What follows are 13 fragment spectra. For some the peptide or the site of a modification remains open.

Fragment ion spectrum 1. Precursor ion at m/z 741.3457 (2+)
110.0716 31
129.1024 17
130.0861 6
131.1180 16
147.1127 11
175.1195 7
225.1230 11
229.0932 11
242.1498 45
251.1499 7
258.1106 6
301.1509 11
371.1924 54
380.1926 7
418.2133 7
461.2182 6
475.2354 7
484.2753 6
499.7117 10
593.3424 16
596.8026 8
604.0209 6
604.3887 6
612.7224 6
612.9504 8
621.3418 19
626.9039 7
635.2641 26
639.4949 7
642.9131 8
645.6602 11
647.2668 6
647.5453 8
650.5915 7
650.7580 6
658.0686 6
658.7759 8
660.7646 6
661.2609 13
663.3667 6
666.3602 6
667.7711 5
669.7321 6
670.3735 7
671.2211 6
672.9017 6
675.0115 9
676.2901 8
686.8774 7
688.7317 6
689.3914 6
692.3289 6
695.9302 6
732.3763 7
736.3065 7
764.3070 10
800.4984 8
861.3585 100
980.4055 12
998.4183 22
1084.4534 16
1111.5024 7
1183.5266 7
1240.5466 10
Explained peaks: 147.1127 y1 +K, 418.2133 y3 +PC[Propionamide], 475.2354 y4 +G, 635.2641 y5 +C[Carbamidomethyl], 764.3070 y6 +E, 861.3585 y7 +P, 998.4183 y8 +H, 499.7117 y8^2, 1111.5024 y9 +I, 1240.5466 y10 +E, 242.1498 b2 +LQ, 371.1924 b3 +E, 484.2753 b4 +I, 621.3418 b5 +H, 129.1024 y1-H2O, 130.0861 y1-NH3, 980.4055 y8-H2O, 676.2901 y11-NH3^2, 225.1230 b2-NH3, 593.3424 a5, 251.1499 int IH, 258.1106 int QE, 380.1926 int EIH, 110.0716 immonium H
Rank 1: LQEIHPEC[Carbamidomethyl]GPC[Propionamide]K (confidence 75%)
Observed mass: 1480.677 Da

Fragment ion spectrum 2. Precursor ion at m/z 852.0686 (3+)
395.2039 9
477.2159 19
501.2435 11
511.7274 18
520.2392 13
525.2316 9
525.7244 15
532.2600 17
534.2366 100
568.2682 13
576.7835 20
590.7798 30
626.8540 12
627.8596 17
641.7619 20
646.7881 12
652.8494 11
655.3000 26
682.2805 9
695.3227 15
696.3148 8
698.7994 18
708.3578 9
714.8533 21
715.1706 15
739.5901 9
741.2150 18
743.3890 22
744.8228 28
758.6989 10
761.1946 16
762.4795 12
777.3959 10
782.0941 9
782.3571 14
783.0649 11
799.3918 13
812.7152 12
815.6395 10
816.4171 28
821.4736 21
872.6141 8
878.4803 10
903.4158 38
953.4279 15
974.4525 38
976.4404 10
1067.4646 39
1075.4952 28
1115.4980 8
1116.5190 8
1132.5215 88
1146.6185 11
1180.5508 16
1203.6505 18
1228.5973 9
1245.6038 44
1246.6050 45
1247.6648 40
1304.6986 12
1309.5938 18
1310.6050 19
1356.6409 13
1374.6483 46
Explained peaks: 501.2435 y3 +YYR, 743.3890 y5 +GK[Carbamidomethyl], 903.4158 y6 +C[Carbamidomethyl], 974.4525 y7 +A, 1075.4952 y8 +T, 1132.5215 y9 +G, 1245.6038 y10 +L, 1374.6483 y11 +E, 395.2039 b4, 532.2600 b5 +H, 695.3227 b6 +Y, 782.3571 b7 +S, 953.4279 b9 +GN, 477.2159 b9^2, 1067.4646 b10 +N, 534.2366 b10^2, 1180.5508 b11 +I, 590.7798 b11^2, 1309.5938 b12 +E, 655.3000 b12^2, 1115.4980 y9-NH3, 1356.6409 y11-H2O, 525.2316 b10-H2O^2, 525.7244 b10-NH3^2, 646.7881 b12-NH3^2, 1246.6050 y10 13C, 1310.6050 b12 13C
Rank 1: TGVHHYSGNNIELGTAC[Carbamidomethyl]GK[Carbamidomethyl]YYR (confidence 75%)
Observed mass: 2553.184 Da

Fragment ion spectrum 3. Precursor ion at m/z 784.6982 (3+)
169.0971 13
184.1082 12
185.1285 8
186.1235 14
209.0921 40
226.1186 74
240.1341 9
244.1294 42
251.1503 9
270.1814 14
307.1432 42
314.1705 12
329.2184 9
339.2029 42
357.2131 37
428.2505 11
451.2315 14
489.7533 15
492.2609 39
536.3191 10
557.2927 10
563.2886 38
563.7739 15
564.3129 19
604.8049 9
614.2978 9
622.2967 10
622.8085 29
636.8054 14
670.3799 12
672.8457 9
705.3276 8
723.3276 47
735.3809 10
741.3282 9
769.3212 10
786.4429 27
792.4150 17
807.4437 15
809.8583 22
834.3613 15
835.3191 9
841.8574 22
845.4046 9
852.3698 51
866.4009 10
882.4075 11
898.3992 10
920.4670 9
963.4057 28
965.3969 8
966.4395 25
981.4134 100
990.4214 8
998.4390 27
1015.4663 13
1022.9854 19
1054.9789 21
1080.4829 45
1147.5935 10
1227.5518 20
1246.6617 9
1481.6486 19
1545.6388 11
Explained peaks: 307.1432 y2 +C[Carbamidomethyl]K, 492.2609 y3 +K[Carbamidomethyl], 723.3276 y5 +C[Carbamidomethyl]A, 852.3698 y6 +E, 981.4134 y7 +E, 1080.4829 y8 +V, 1227.5518 y9 +F, 1545.6388 y12 +GNM[Oxidation], 841.8574 y13^2 +H, 898.3992 y14^2 +L, 998.4390 y16^2 +AE, 1054.9789 y17^2 +L, 244.1294 b2 +DK, 357.2131 b3 +L, 428.2505 b4 +A, 557.2927 b5 +E, 670.3799 b6 +L, 489.7533 b9^2 +HGN, 636.8054 b11^2 +M[Oxidation]F, 834.3613 y6-H2O, 963.4057 y7-H2O, 1481.6486 y12-CH4SO, 809.8583 y13-CH4SO^2, 866.4009 y14-CH4SO^2, 966.4395 y16-CH4SO^2, 1022.9854 y17-CH4SO^2, 226.1186 b2-H2O, 339.2029 b3-H2O, 329.2184 a3, 185.1285 int LA, 251.1503 int LH, 314.1705 int LAE, 451.2315 int AELH
Rank 1: DKLAELHGNM[Oxidation]FVEEC[Carbamidomethyl]AK[Carbamidomethyl]C[Carbamidomethyl]K (confidence 90%)
Mods: oxidation on M10, carbamidomethylation on C15, carbamidomethylation on K17 and carbamidomethylation on C18 | Chemical formula: C98H158N28O33S3 | Theoretical neutral mass: 2351.0708 Da | Error: +0.8 ppm | Share of listed intensity explained: 67% | Bonds covered: 14 of 18 | Organism: Homo sapiens | Observed mass: 2351.073 Da | Order taken from the database: D1-K2, G8-N9, C15-A16, C18-K19

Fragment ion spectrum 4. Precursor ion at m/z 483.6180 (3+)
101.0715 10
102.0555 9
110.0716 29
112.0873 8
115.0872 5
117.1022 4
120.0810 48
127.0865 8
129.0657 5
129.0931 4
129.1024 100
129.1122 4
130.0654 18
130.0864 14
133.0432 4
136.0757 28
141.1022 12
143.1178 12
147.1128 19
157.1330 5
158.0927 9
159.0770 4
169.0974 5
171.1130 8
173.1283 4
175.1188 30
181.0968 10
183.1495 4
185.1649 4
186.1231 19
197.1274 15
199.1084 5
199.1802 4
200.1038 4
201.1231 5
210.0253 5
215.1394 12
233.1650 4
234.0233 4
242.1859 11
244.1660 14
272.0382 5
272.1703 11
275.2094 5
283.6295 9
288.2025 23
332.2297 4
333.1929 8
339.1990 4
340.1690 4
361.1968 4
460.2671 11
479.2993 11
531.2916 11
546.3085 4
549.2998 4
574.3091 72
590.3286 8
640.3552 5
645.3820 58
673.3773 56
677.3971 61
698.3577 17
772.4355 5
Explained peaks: 147.1128 y1 +K, 275.2094 y2 +K, 332.2297 y3 +G, 479.2993 y4 +F, 677.3971 y6 +PT, 339.1990 y6^2, 361.1968 b2 +[Carbamidomethyl]-RF, 460.2671 b3 +V, 574.3091 b4 +N, 673.3773 b5 +V, 772.4355 b6 +V, 129.1024 y1-H2O, 130.0864 y1-NH3, 645.3820 a5, 333.1929 int FGK, 531.2916 int PTFGK, 112.0873 immonium R-NH3, 120.0810 immonium F, 129.1122 immonium R
Rank 1: [Carbamidomethyl]-RFVNVVPTFGKK (confidence 60%)
Observed mass: 1447.832 Da

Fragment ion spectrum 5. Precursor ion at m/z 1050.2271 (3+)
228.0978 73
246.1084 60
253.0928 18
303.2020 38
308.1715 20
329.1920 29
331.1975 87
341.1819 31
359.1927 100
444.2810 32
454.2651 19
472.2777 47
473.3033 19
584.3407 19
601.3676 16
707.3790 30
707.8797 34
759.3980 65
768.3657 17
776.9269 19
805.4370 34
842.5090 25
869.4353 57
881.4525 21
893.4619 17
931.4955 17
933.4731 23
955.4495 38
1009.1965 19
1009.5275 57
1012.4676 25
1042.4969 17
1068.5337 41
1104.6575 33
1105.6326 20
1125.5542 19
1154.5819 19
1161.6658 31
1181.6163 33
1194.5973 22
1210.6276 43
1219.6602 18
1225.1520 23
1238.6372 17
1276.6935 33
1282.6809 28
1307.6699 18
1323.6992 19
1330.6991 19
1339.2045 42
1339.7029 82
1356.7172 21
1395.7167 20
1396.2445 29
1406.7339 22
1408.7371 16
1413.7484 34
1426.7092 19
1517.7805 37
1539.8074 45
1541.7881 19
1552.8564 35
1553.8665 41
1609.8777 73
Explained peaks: no assignments
Rank 1: none found
Observed mass: 3147.659 Da

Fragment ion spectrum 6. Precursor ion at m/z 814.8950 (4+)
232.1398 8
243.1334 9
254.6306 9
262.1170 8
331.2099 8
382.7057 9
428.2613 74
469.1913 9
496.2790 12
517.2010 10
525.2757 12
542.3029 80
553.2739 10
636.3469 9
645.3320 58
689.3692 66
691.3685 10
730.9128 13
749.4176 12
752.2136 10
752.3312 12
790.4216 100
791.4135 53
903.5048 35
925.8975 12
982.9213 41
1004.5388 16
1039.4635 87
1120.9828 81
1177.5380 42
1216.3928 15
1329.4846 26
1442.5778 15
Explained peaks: 232.1398 y2 +GR, 331.2099 y3 +V, 428.2613 y4 +P, 542.3029 y5 +N, 689.3692 y6 +F, 790.4216 y7 +T, 903.5048 y8 +I, 1216.3928 b11, 1329.4846 b12 +L, 1442.5778 b13 +L, 925.8975 b17^2, 982.9213 b18^2 +N, 1039.4635 b19^2 +L, 1120.9828 b20^2 +Y, 1177.5380 b21^2 +L, 525.2757 y5-NH3, 262.1170 int FN
Rank 1: C[Pyro-carbamidomethyl]TASEETDHSDLLGTLHNLYLITFNPVGR (confidence 60%)
Observed mass: 3255.551 Da

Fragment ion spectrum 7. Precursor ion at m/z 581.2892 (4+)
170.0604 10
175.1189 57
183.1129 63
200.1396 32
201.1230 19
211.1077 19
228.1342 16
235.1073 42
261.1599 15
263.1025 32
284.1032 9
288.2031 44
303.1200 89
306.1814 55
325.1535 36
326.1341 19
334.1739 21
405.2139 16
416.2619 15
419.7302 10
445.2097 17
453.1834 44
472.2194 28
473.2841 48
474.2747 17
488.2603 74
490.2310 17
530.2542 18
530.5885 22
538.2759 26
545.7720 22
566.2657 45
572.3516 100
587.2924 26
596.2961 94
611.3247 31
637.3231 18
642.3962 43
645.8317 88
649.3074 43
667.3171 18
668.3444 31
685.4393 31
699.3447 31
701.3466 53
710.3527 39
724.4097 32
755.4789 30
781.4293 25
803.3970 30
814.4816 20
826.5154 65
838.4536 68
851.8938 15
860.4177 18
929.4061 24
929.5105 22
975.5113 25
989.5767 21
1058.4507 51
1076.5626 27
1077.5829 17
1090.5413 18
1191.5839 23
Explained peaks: 175.1189 y1 +R, 288.2031 y2 +L, 611.3247 y4 +HE[Carbamidomethyl], 724.4097 y5 +L, 838.4536 y6 +N, 419.7302 y6^2, 975.5113 y7 +H, 488.2603 y7^2, 1090.5413 y8 +D, 545.7720 y8^2, 1191.5839 y9 +T, 596.2961 y9^2, 645.8317 y10^2 +V, 710.3527 y11^2 +E, 803.3970 y12^2 +W, 860.4177 y13^2 +N, 228.1342 b2 +QV, 490.2310 b4 +DF, 587.2924 y9-H2O^2, 637.3231 y10-NH3^2, 701.3466 y11-H2O^2, 851.8938 y13-NH3^2, 211.1077 b2-NH3, 325.1535 b3-H2O, 326.1341 b3-NH3, 472.2194 b4-H2O, 699.3447 b6-H2O, 200.1396 a2, 183.1129 int VT-H2O, 201.1230 int VT, 235.1073 int DF-CO, 261.1599 int FL, 263.1025 int DF
Rank 1: QVDFLNWEVTDHNLHE[Carbamidomethyl]LR (confidence 40%); or QVDFLNWEVTDHNLH[Carbamidomethyl]ELR (confidence 35%)
Same sequence; the site is what is uncertain.
Observed mass: 2321.128 Da

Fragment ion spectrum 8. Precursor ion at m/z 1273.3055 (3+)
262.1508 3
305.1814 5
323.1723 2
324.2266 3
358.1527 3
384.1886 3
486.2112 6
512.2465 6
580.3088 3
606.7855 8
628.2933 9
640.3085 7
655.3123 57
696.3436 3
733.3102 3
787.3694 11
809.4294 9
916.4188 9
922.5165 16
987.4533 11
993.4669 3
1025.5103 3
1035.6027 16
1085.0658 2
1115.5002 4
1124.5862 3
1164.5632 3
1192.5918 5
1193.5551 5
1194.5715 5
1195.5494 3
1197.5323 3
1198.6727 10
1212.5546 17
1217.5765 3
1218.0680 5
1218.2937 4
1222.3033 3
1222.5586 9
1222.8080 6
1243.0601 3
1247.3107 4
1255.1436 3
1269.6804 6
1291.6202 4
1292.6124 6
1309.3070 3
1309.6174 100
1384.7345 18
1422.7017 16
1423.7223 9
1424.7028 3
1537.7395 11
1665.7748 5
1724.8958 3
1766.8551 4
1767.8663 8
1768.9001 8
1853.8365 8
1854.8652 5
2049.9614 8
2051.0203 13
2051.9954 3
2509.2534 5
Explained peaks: 262.1508 y2 +SR, 512.2465 y4 +SY, 640.3085 y5 +Q, 787.3694 y6 +F, 916.4188 y7 +E, 987.4533 y8 +A, 1115.5002 y9 +Q, 1212.5546 y10 +P, 606.7855 y10^2, 1309.6174 y11 +P, 655.3123 y11^2, 1422.7017 y12 +L, 1537.7395 y13 +D, 1665.7748 y14 +Q, 1766.8551 y15 +T, 1853.8365 y16 +S, 2049.9614 y18 +PV, 1025.5103 y18^2, 1217.5765 y22^2, 358.1527 b3 +GHY, 486.2112 b4 +Q, 696.3436 b6 +PL, 809.4294 b7 +L, 922.5165 b8 +L, 1035.6027 b9 +L, 1198.6727 b10 +Y, 1269.6804 b11 +A, 1384.7345 b12 +D, 1768.9001 b16, 2509.2534 b23, 1255.1436 b23^2, 1194.5715 y10-H2O, 1195.5494 y10-NH3, 1291.6202 y11-H2O, 1292.6124 y11-NH3, 323.1723 int PPQ, 324.2266 int PLL, 628.2933 int PVSTQD, 1218.0680 y22^2 13C
Rank 1: GHYQPLLLLYADPQ[Deamidated]GTPVSTQDLPPQAEFQSYSR (confidence 80%); or GHYQPLLLLYADPQGTPVSTQDLPPQAEFQSYSR as its M+1 isotope (confidence 10%)
The extra dalton could be deamidation or an isotope peak.
Organism: Homo sapiens | Observed mass: 3816.895 Da

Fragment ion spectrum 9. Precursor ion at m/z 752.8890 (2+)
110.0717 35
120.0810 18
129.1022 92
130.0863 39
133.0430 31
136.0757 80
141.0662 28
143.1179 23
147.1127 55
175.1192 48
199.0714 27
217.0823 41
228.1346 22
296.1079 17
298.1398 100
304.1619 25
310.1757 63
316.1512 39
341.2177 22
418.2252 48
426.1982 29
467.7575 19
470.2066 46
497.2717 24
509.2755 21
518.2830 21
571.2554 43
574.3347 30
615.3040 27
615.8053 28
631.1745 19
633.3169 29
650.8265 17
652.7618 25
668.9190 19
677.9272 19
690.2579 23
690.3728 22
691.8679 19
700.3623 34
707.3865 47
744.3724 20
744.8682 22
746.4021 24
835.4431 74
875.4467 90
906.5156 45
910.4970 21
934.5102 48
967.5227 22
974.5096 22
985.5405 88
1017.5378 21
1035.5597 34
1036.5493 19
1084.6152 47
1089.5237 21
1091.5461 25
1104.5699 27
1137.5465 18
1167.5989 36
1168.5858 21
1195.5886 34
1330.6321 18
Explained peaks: no assignments
Rank 1: unidentified
Observed mass: 1503.763 Da

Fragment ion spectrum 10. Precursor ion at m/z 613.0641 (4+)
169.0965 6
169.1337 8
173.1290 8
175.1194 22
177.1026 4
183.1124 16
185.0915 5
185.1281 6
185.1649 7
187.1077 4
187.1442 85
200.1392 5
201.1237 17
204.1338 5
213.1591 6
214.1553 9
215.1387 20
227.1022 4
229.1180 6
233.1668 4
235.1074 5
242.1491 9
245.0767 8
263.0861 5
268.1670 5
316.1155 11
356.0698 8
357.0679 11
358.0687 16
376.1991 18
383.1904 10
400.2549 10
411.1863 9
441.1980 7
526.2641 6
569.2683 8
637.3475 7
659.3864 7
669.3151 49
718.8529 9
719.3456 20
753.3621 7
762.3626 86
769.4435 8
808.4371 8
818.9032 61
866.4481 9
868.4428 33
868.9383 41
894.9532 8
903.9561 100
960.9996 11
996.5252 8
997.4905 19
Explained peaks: 175.1194 y1 +R, 376.1991 y5^2, 569.2683 y9^2, 669.3151 y11^2 +AE, 718.8529 y12^2 +V, 762.3626 y13^2 +S, 818.9032 y14^2 +L, 868.4428 y15^2 +V, 903.9561 y16^2 +A, 215.1387 b2 +TI, 753.3621 y13-H2O^2, 894.9532 y16-H2O^2, 441.1980 b4-H2O, 187.1442 a2, 169.0965 int SV-H2O, 173.1290 int LS-CO, 183.1124 int LS-H2O, 185.1281 int AI, 185.1649 int VL-CO, 187.1077 int SV, 201.1237 int LS, 213.1591 int VL, 227.1022 int PE, 245.0767 int ED, 316.1155 int EDA, 868.9383 y15^2 13C
Rank 1: TIEDAIAVLSVAEEAADRH[Carbamidomethyl]PER (confidence 25%); or TIEDAIAVLSVAEEAADRHPE[Carbamidomethyl]R (confidence 10%)
Same sequence; the site is what is uncertain.
Observed mass: 2448.227 Da

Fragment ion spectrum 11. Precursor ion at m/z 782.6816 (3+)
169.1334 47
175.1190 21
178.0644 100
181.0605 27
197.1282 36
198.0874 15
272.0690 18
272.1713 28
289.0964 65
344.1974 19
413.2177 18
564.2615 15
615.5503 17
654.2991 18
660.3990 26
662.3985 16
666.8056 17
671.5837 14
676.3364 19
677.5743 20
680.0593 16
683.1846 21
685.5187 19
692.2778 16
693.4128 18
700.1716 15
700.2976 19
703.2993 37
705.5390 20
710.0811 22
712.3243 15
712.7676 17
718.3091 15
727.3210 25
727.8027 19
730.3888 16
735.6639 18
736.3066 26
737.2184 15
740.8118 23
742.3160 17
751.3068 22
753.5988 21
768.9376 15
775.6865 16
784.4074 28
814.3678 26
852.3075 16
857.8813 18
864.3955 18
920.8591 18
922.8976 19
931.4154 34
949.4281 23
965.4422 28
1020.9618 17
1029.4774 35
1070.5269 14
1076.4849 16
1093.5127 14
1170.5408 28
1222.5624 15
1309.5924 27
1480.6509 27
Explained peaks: 564.2615 y5, 736.3066 y6 +D[Carbamidomethyl], 864.3955 y7 +K, 965.4422 y8 +T, 1093.5127 y9 +Q, 1222.5624 y10 +E, 1309.5924 y11 +S, 712.3243 y12^2 +N, 1480.6509 y13 +G, 814.3678 y14^2 +F, 857.8813 y15^2 +S, 931.4154 y16^2 +F, 654.2991 y17^3 +V, 1029.4774 y18^2 +P, 289.0964 b2 +C[Carbamidomethyl]Q, 718.3091 y6-H2O, 1076.4849 y9-NH3, 922.8976 y16-NH3^2, 1020.9618 y18-NH3^2, 272.0690 b2-NH3, 344.1974 int PVF
Rank 1: C[Carbamidomethyl]QPVFSFGNSEQTKD[Carbamidomethyl]ENSSK (confidence 60%); or C[Carbamidomethyl]QPVFSFGNSEQTK[Carbamidomethyl]DENSSK (confidence 5%); or C[Carbamidomethyl]QPVFSFGNSEQTKDE[Carbamidomethyl]NSSK (confidence 5%)
Same sequence; the site is what is uncertain.
Observed mass: 2345.023 Da

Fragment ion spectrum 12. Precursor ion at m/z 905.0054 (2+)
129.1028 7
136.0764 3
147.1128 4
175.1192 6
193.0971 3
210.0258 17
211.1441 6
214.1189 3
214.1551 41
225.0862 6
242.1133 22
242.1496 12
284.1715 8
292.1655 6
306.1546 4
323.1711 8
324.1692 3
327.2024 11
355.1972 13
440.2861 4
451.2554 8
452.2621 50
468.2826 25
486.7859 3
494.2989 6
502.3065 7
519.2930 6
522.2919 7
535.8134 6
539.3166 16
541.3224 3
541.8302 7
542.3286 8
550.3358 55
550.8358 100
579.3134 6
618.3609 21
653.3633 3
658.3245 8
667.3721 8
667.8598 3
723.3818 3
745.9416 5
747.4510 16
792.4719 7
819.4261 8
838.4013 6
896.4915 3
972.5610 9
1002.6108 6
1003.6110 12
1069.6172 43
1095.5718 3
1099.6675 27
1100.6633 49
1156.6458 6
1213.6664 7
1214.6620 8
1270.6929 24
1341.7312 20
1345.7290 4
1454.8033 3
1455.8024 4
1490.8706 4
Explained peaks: 147.1128 y1 +K, 284.1715 y2 +H, 452.2621 y4 +PA, 747.4510 y7 +PVV, 972.5610 y9 +PQ, 486.7859 y9^2, 1069.6172 y10 +P, 1156.6458 y11 +S, 1213.6664 y12 +G, 1270.6929 y13 +G, 1341.7312 y14 +A, 242.1133 b2 +[Carbamidomethyl]-SP, 355.1972 b3 +L, 468.2826 b4 +L, 539.3166 b5 +A, 653.3633 b7 +GG, 1454.8033 b15, 129.1028 y1-H2O, 214.1189 a2, 327.2024 a3, 440.2861 a4, 896.4915 parent-NH3^2, 242.1496 int LAG, 306.1546 int PAH, 323.1711 int PPQ, 519.2930 int PPQPV, 618.3609 int PPQPVV, 1214.6620 y12 13C, 1455.8024 b15 13C
Rank 1: [Carbamidomethyl]-SPLLAGGSPPQPVVPAHK (confidence 25%)
Observed mass: 1807.996 Da

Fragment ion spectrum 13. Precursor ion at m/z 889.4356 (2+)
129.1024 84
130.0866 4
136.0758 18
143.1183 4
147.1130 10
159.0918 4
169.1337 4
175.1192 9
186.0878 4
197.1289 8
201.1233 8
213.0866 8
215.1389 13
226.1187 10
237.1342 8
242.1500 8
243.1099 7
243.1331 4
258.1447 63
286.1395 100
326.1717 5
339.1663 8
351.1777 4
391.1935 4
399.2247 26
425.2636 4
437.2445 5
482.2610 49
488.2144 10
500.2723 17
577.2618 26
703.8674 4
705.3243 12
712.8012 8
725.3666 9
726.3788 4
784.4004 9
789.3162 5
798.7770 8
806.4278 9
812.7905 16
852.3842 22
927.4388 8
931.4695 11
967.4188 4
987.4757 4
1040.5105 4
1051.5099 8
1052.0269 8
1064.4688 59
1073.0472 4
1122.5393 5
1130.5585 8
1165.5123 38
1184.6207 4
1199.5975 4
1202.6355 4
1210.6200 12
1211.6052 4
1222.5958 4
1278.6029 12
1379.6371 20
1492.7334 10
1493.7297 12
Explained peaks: 147.1130 y1 +K, 577.2618 y4 +WDE, 705.3243 y5 +Q, 852.3842 y6 +F, 967.4188 y7 +D, 1064.4688 y8 +P, 1165.5123 y9 +T, 1278.6029 y10 +I, 1379.6371 y11 +T, 1492.7334 y12 +L, 286.1395 b2 +[Carbamidomethyl]-VE, 399.2247 b3 +L, 500.2723 b4 +T, 130.0866 y1-NH3, 482.2610 b4-H2O, 129.1024 a1, 258.1447 a2, 197.1289 int LT-H2O, 213.0866 int PD, 215.1389 int LT, 243.1331 int EL, 488.2144 int PDFQ, 789.3162 int PDFQWD, 159.0918 immonium W, 1493.7297 y12 13C
Rank 1: [Carbamidomethyl]-VELTITPDFQWDEK (confidence 70%)
Observed mass: 1776.857 Da

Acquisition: Sample organism: Homo sapiens. The study asks how SIRT6 and the anaphase-promoting complex (APC/C) regulate each other during mitosis. HEK293T cells stably expressing FLAG-tagged SIRT6 or an empty vector were arrested in mitosis with paclitaxel, and anti-FLAG immunoprecipitates were analysed by affinity purification mass spectrometry to find SIRT6 interaction partners. Experimental condition: strain: HEK293T; material: cells; treatment: paclitaxel (mitotic arrest); time: mitosis; medium: DMEM with 10% fetal bovine serum; extract: anti-FLAG immunoprecipitation, in-gel digest. Proteins were digested with trypsin. Acquisition: HCD on Q Exactive HF.